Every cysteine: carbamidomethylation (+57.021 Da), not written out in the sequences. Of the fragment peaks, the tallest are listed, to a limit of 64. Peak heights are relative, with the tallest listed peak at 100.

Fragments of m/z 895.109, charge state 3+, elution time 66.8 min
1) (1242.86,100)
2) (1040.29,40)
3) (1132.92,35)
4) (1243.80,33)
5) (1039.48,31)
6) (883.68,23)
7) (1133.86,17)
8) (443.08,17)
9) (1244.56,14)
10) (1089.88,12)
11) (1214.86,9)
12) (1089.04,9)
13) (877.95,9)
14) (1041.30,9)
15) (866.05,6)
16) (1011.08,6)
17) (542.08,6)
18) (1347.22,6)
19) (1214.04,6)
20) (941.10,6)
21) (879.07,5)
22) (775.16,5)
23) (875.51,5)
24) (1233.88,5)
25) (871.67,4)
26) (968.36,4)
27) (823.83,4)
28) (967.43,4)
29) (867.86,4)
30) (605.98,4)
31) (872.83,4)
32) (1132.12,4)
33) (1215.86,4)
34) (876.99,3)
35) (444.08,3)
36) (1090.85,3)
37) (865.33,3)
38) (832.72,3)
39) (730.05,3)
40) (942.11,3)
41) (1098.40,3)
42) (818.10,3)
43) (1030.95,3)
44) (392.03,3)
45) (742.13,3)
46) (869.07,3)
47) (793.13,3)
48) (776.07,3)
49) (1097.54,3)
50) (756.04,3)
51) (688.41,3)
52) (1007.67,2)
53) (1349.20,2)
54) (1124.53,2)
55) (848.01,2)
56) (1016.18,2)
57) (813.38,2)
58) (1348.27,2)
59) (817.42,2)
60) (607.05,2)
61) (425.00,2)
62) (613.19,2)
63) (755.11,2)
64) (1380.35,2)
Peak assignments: {"y14++": 818.10, "y18++": 1011.08, "y20++": 1089.04, "y21++": 1132.92, "y23++": 1242.86, "y19++ or b20++": 1039.48}
Candidates:
1. AQGYSVGSSLVEEDKLDLANSLMEK	99%
Modifications: none
Elemental formula: C114H187N29O43S
Cleavages seen: 5 of 24
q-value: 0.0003
Order not fixed by the main ion series: A1-Q2, G3-Y4, V6-G7, S8-V11, E12-K25

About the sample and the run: Proteolysis: trypsin. The experiment used CID for fragmentation. Fragment m/z values are accurate only to about 0.5.